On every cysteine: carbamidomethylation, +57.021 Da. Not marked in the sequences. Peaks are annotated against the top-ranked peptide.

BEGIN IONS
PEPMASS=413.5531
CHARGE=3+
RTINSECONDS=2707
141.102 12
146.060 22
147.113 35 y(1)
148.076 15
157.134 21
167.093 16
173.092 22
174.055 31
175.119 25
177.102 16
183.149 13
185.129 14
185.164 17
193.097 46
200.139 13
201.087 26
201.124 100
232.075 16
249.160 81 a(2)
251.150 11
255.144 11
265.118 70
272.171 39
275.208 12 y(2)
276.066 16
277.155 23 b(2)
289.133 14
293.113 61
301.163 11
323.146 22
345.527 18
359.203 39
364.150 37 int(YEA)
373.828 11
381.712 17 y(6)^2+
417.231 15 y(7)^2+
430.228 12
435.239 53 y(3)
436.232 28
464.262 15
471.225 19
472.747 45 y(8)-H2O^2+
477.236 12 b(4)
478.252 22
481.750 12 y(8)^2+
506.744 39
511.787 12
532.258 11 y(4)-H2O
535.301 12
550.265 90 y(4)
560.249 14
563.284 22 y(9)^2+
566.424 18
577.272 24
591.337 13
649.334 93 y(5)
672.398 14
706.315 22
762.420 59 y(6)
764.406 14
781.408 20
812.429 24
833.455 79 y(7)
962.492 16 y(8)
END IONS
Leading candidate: LYEALVDCKK
Certainty: 99%
Error: -0.2 ppm | Source protein: Eukaryotic translation initiation factor 3 subunit M (EIF3M, Q7L2H7) | Protein's organism: Homo sapiens | Precursor neutral mass: 1237.637 Da

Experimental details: The sample was prepared from Homo sapiens. Conditions of this sample: strain: NB4; material: cells; medium: RPMI-1640; method: label-free nanoLC-MS/MS, Q Exactive, Top10 HCD. Fragmentation was done with HCD.